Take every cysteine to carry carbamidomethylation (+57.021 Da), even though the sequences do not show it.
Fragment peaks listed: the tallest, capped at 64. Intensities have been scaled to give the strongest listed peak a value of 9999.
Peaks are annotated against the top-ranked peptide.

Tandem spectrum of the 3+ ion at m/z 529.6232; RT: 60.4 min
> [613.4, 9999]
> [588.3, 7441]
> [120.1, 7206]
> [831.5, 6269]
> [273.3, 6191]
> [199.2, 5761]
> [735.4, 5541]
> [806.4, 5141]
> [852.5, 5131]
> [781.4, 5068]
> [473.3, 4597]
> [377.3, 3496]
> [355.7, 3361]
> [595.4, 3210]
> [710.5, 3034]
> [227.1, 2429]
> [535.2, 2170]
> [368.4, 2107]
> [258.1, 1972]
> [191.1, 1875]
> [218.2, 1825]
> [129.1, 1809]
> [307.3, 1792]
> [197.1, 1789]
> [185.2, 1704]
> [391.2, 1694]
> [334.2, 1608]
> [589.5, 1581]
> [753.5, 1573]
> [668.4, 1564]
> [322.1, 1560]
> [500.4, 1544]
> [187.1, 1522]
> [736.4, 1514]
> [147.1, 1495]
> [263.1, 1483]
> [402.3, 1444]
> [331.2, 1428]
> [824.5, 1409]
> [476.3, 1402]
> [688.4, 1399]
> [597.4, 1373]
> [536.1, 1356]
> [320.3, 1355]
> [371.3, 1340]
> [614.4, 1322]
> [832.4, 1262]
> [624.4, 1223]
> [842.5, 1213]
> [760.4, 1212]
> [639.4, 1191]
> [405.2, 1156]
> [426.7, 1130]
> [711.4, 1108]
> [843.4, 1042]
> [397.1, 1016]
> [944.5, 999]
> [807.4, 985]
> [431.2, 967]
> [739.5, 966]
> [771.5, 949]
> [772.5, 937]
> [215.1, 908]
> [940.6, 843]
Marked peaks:
y1+	147.1
y2+	218.2
y3+	331.2
y4+	402.3
y5+	473.3
y6+	588.3
y7+	735.4
y7++	368.4
y8+	806.4
b2+	227.1
b5+	613.4
b5++	307.3
b6+	710.5
b6++	355.7
b7+	781.4
b7++	391.2
b8+	852.5
b8++	426.7
b9++	500.4
y1-H2O+	129.1
b5-H2O+	595.4
a2+	199.2
immonium F	120.1
y6+ isotope	589.5
b5+ isotope	614.4
b6+ isotope	711.4
y7+ isotope	736.4
y8+ isotope	807.4
First choice: LIRDDPAAFDAALAK
Estimated probability: 99%
Mods: none
Molecular formula: C71H115N19O22
Calculated mass: 1585.8464 Da
Mass error: +0.9 ppm
Matched intensity: 60%

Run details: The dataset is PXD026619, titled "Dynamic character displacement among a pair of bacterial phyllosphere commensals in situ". Species listed for the study: Rhizobium sp. Leaf68 and Sphingomonas sp. Leaf257. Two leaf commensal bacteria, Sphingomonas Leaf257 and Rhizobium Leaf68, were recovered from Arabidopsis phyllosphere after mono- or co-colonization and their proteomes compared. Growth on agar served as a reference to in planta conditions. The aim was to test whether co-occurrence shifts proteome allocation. The protease here was trypsin. Note that the data were acquired on Orbitrap Fusion with HCD fragmentation. Fragments were measured at unit resolution, so match them within 0.5 m/z.